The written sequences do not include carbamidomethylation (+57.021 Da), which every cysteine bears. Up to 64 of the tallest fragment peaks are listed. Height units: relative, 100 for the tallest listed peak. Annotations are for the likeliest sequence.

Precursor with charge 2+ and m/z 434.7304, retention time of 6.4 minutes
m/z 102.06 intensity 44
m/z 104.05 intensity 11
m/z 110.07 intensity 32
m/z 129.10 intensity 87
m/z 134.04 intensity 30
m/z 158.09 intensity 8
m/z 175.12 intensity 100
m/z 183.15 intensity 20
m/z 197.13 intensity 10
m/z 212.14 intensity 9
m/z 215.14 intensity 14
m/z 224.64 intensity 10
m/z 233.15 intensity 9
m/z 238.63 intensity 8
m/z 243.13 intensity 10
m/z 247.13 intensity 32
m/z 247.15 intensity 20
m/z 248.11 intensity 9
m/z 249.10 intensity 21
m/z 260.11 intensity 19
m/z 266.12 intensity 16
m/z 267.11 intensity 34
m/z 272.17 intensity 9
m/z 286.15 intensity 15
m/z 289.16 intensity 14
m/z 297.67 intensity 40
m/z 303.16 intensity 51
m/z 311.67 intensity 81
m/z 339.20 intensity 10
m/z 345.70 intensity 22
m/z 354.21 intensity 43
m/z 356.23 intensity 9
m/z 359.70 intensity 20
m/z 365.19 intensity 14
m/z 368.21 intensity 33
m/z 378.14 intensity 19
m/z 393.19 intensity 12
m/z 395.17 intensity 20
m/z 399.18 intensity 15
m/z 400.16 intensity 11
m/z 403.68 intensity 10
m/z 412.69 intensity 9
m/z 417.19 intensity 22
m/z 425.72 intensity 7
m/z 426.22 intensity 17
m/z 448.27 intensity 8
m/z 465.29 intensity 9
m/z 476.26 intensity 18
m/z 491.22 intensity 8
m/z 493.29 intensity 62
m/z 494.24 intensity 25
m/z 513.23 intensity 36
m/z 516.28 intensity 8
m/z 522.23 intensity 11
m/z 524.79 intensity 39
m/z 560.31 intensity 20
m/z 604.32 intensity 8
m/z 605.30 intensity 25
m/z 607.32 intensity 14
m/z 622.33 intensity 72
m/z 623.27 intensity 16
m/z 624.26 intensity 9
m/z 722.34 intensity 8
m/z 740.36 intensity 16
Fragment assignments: [(134.04, "y1 +D"), (247.13, "y2 +L"), (513.23, "y4 +HE"), (740.36, "y6 +VQ"), (356.23, "b3 +KVQ"), (493.29, "b4 +H"), (247.15, "b4++"), (622.33, "b5 +E"), (311.67, "b5++"), (368.21, "b6++ +L"), (248.11, "y4-H2O++"), (623.27, "y5-H2O"), (624.26, "y5-NH3"), (722.34, "y6-H2O"), (339.20, "b3-NH3"), (476.26, "b4-NH3"), (238.63, "b4-NH3++"), (604.32, "b5-H2O"), (605.30, "b5-NH3"), (303.16, "b5-NH3++"), (359.70, "b6-NH3++"), (465.29, "a4"), (425.72, "prec-H2O++"), (426.22, "prec-NH3++"), (215.14, "int. EL-CO"), (243.13, "int. EL"), (249.10, "int. HE-H2O"), (266.12, "int. QH"), (267.11, "int. HE"), (365.19, "int. VQH"), (395.17, "int. QHE"), (494.24, "int. VQHE"), (102.06, "Imm-E"), (110.07, "Imm-H")]
Sequences that fit:
  KVQHELD, probability 95%
Modifications: none
Theoretical neutral mass: 867.4450 Da
Matched intensity: 57%
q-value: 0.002
Neutral mass: 867.446 Da
Peptide ends: one end was not made by the enzyme
Stretches of unproven order: V2-Q3

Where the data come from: Sample from Homo sapiens. Sample details: material: right atrium biopsy; clinical group: mitral valve regurgitation; fraction: 5. The protease here was trypsin. Recorded with HCD fragmentation (instrument: Q Exactive).